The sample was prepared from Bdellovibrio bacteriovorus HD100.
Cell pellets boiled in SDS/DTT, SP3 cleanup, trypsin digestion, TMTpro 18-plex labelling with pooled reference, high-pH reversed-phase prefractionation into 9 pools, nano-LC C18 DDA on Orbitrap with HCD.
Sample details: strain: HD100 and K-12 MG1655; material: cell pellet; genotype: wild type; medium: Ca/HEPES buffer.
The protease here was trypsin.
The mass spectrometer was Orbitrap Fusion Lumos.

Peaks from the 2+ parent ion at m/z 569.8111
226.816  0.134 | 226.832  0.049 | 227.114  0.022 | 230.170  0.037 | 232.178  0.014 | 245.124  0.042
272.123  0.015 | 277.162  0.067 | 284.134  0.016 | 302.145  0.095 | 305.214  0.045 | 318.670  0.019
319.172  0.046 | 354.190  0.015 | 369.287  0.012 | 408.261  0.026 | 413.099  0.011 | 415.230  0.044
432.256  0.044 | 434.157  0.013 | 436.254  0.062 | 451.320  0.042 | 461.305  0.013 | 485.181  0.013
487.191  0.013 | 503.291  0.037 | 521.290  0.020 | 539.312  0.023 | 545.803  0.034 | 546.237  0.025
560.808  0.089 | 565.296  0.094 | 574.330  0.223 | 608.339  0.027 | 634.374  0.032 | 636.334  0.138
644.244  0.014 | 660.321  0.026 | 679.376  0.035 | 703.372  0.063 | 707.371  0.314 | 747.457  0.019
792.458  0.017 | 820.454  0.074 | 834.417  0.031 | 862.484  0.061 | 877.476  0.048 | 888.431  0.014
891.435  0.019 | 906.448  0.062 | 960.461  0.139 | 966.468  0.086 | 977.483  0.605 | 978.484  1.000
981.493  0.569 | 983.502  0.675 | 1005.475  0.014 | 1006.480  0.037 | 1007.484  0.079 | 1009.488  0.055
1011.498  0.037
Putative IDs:
1. [TMTpro]-MEAALGSR (high)
2. [TMTpro]-MEAAIGSR (very low)
The I/L forms fit the peaks equally well.
Molecular formula: C41[13C]7H84N12[15N]2O15S | Monoisotopic mass: 1137.6137 Da | Error: -5.3 ppm | Explained intensity: 27% | Backbone bonds with an ion: 6 of 7 | Observed mass: 1137.608 Da
Labelled peaks (first sequence): [(319.172, "y(3)"), (432.256, "y(4)"), (503.291, "y(5)"), (574.330, "y(6)"), (703.372, "y(7)"), (436.254, "b(1)"), (565.296, "b(2)"), (636.334, "b(3)"), (707.371, "b(4)"), (820.454, "b(5)"), (877.476, "b(6)"), (245.124, "y(2)-NH3"), (302.145, "y(3)-NH3"), (415.230, "y(4)-NH3"), (408.261, "a(1)"), (608.339, "a(3)"), (679.376, "a(4)"), (792.458, "a(5)"), (560.808, "prec-H2O²⁺"), (272.123, "int EAA"), (305.214, "whole tag")]